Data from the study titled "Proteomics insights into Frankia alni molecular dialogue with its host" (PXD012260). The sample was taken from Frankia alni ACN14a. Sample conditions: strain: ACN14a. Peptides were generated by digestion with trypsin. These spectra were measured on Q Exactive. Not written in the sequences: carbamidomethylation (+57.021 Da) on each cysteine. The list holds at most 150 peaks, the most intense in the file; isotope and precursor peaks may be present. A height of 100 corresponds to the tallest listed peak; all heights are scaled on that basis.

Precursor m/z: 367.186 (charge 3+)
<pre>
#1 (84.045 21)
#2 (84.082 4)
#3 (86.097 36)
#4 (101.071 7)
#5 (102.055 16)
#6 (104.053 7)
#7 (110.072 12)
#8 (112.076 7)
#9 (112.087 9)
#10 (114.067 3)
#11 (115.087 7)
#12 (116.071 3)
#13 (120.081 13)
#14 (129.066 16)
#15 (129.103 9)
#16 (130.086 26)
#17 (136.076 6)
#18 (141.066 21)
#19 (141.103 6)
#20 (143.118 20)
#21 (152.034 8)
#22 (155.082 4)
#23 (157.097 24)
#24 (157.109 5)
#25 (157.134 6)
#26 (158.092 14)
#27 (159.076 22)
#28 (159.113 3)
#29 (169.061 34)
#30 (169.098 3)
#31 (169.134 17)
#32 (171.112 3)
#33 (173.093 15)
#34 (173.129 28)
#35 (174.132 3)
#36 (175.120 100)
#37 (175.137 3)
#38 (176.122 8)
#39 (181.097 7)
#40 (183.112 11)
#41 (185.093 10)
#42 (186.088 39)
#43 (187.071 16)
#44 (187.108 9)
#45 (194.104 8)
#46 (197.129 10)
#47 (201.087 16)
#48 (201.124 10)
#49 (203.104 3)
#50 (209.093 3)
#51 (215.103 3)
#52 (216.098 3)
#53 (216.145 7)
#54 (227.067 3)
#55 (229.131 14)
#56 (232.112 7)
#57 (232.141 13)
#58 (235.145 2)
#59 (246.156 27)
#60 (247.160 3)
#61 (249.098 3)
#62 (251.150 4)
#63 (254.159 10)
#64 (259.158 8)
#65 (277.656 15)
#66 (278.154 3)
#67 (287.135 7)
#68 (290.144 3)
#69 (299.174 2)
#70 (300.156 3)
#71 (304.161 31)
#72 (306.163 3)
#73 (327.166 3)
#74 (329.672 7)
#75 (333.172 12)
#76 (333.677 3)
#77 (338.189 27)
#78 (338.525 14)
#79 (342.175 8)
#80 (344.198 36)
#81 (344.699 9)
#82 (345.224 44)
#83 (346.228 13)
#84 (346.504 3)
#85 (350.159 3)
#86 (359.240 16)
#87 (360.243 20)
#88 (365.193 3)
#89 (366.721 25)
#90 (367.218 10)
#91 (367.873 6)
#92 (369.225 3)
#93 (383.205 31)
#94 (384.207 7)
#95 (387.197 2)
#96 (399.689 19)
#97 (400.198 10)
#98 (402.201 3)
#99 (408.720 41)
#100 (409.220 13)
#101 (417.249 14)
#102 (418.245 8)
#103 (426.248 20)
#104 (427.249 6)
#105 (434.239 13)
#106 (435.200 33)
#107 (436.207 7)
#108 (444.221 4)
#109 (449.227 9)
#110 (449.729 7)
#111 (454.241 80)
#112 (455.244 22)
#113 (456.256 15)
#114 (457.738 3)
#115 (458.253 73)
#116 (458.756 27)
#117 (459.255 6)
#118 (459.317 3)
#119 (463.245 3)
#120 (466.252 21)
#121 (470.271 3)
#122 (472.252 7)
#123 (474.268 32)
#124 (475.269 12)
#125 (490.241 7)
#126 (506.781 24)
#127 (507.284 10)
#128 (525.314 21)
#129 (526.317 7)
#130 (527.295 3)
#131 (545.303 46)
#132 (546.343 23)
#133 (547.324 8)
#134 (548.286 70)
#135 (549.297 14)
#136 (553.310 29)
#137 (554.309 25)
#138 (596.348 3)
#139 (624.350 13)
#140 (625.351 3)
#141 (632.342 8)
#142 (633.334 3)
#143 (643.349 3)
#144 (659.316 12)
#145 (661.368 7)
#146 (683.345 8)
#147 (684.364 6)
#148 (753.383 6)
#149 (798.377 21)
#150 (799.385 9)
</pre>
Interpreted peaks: {"175.120": "y1+ +R", "304.161": "y2+ +E", "417.249": "y3+ +L", "277.656": "y4++ +H", "683.345": "y5+ +E", "342.175": "y5++", "798.377": "y6+ +D", "399.689": "y6++", "449.227": "y7++ +V", "203.104": "b2+ +TT", "157.109": "y1-H2O+", "158.092": "y1-NH3+", "287.135": "y2-NH3+", "333.172": "y5-H2O++", "185.093": "b2-H2O+", "84.045": "immonium E-H2O", "86.097": "immonium L/I", "102.055": "immonium E", "110.072": "immonium H", "112.087": "immonium R-NH3", "176.122": "y1+ M+1", "333.677": "y5-H2O++ M+1", "449.729": "y7++ M+1", "799.385": "y6+ M+1"}
Leading candidate: TTVDEHLER
P(correct): 99%
Molecular formula: C45H74N14O18 | Calculated mass: 1098.5306 Da | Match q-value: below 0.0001 | From protein: Molybdopterin molybdenumtransferase (moaA, Q0RC11) | Protein positions: 2-10 | Neutral mass: 1098.536 Da | Order not shown by the fragments: none